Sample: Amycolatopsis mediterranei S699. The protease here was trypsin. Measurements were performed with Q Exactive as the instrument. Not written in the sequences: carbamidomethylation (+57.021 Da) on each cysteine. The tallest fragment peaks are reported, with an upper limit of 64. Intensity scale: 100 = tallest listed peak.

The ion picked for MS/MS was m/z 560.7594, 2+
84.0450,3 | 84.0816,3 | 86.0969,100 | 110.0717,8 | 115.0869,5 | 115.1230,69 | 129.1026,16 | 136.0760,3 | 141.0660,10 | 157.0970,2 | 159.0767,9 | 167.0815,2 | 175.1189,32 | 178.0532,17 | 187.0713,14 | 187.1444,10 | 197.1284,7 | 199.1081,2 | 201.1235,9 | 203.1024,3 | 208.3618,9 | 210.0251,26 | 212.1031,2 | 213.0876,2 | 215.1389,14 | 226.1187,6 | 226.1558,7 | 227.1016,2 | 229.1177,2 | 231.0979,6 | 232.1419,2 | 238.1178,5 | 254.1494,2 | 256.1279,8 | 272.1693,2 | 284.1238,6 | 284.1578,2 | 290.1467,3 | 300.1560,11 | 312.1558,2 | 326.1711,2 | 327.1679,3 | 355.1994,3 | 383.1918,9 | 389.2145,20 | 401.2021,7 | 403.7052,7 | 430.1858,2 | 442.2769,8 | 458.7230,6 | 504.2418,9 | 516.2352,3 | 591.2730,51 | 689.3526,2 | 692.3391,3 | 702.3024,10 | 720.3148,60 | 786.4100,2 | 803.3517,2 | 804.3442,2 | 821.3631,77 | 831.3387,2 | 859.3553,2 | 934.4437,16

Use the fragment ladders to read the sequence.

The precursor ion (m/z 560.7594, charge 2+) has a neutral mass of 1119.504 Da.

The y ladder begins at 19.018 (water plus a proton) and is read from the C-terminus:
y1 175.1189: +156.1011 = R
y2 290.1467: +115.0278 = D
y3 389.2145: +99.0678 = V
y4 504.2418: +115.0273 = D
y5 591.2730: +87.0312 = S
y6 720.3148: +129.0418 = E
y7 821.3631: +101.0483 = T
y8 934.4437: +113.0806 = L/I
Gap between the last y ion and the whole peptide (MH+): 186.07 = a gap that may be W, or A + D, or E + G (this step gives no order)

Reading the b ions from the N-terminus, with a proton (1.007) as the start:
b? 187.0713: +186.0640 = a gap that may be W, or A + D, or E + G (this step gives no order)
b? 300.1560: +113.0847 = L/I
b? 401.2021: +101.0461 = T

The steps fix <186.0640>LTESDVDR, where a mass stands for residues that they leave open. Mass does not tell L from I, so L stands for either.

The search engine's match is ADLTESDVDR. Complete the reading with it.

Gap 186.0640 -> AD (186.064)
The whole peptide comes to 1119.504 Da, against 1119.504 measured.

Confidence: secure, 99%
Interpreted peaks: 84.05 [imm E-H2O]; 86.10 [imm L/I]; 159.08 [a2]; 175.12 [y1]; 187.07 [b2]; 187.14 [int LT-CO]; 197.13 [int LT-H2O]; 201.12 [int DL-CO]; 203.10 [int TE-CO]; 213.09 [int TE-H2O]; 215.14 [int LT]; 229.12 [int DL]; 231.10 [int TE]; 290.15 [y2]; 300.16 [b3]; 383.19 [b4-H2O]; 389.21 [y3]; 401.20 [b4]; 458.72 [y8-H2O²⁺]; 504.24 [y4]; 516.24 [y9-H2O²⁺]; 591.27 [y5]; 702.30 [y6-H2O]; 720.31 [y6]; 803.35 [y7-H2O]; 804.34 [y7-NH3]; 821.36 [y7]; 934.44 [y8]